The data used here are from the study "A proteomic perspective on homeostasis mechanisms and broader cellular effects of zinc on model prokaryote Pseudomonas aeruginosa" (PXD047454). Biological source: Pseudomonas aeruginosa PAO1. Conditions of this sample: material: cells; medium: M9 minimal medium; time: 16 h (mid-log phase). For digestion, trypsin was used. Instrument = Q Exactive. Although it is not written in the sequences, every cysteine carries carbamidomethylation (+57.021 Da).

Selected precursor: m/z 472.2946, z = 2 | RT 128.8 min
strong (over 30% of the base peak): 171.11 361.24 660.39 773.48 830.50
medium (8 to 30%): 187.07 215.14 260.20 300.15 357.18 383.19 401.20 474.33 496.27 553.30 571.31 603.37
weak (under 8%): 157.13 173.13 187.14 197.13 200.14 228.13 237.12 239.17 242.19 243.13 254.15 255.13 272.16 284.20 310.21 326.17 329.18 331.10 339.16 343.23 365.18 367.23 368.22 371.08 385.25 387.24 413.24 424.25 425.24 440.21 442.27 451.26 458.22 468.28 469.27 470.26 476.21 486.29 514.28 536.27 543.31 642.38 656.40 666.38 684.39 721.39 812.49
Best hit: LGLGEITLK [99%]
Molecular formula: C43H78N10O13
Share of listed intensity explained: 75%
Cleavages seen: 7 of 8
From protein: Motility hub protein FimV (fimV, Q9HZA6)
Protein positions: 25-33
Taxon: Pseudomonas aeruginosa
Observed mass: 942.575 Da
Order not shown by the fragments: L8-K9
Labelled peaks: 260.20 y2; 361.24 y3; 474.33 y4; 603.37 y5; 660.39 y6; 773.48 y7; 387.24 y7^2; 830.50 y8; 171.11 b2; 284.20 b3; 470.26 b5; 684.39 b7; 242.19 y2-H2O; 343.23 y3-H2O; 642.38 y6-H2O; 812.49 y8-H2O; 666.38 b7-H2O; 442.27 a5; 656.40 a7; 187.07 GE internal; 187.14 IT-CO internal; 197.13 IT-H2O internal; 215.14 IT internal; 228.13 GLG internal; 243.13 EI internal; 300.15 LGE internal; 357.18 GLGE internal; 401.20 GEIT internal; 413.24 LGEI internal